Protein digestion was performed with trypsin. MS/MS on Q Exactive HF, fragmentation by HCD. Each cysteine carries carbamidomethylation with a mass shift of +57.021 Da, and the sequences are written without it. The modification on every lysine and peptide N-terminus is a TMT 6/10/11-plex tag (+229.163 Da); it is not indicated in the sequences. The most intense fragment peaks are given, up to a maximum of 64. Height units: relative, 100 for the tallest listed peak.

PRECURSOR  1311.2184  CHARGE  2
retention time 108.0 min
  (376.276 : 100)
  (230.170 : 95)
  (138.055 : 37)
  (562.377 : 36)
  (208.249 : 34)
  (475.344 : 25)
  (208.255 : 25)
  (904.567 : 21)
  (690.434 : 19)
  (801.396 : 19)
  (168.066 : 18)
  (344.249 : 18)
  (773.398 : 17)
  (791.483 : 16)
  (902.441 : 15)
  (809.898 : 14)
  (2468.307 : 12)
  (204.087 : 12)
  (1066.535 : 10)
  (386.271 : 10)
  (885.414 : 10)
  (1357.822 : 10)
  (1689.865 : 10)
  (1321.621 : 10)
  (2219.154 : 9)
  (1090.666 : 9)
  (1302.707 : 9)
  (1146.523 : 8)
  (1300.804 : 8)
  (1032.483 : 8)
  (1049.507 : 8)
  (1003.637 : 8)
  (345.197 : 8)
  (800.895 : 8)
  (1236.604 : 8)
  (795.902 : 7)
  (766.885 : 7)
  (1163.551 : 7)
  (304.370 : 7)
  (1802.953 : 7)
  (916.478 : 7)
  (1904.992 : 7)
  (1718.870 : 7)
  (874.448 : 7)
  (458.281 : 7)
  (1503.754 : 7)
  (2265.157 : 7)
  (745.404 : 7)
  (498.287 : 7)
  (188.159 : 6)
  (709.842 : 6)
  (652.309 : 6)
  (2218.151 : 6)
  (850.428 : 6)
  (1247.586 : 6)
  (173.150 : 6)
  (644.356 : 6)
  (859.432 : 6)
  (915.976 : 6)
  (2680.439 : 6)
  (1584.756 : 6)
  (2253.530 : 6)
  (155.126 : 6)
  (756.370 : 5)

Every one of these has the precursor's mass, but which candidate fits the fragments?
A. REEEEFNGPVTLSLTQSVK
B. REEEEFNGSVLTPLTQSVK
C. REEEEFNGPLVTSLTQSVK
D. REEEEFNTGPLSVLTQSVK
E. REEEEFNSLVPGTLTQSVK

D
In terms of matched b and y ions, the counts are 14 for A, 14 for B, 14 for C, 21 for D and 14 for E.

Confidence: near certain
Peak assignments: 230.170 (tag ion), 376.276 (y1), 386.271 (b1), 475.344 (y2), 498.287 (b2-17), 562.377 (y3), 644.356 (b3), 652.309 (b9-18(2+)), 690.434 (y4), 709.842 (b10(2+)), 745.404 (a4), 756.370 (b4-17), 773.398 (b4), 791.483 (y5), 800.895 (b12-18(2+)), 809.898 (b12(2+)), 850.428 (b13-18(2+)), 859.432 (b13(2+)), 874.448 (a5), 885.414 (b5-17), 902.441 (b5), 904.567 (y6), 915.976 (b14(2+)), 916.478 (b14(2+) M+1), 1003.637 (y7), 1032.483 (b6-17), 1049.507 (b6), 1090.666 (y8), 1146.523 (b7-17), 1163.551 (b7), 1300.804 (y10), 1302.707 (p-17(2+)), 1321.621 (b9), 1357.822 (y11), 2218.151 (y18-18), 2219.154 (y18-18 M+1)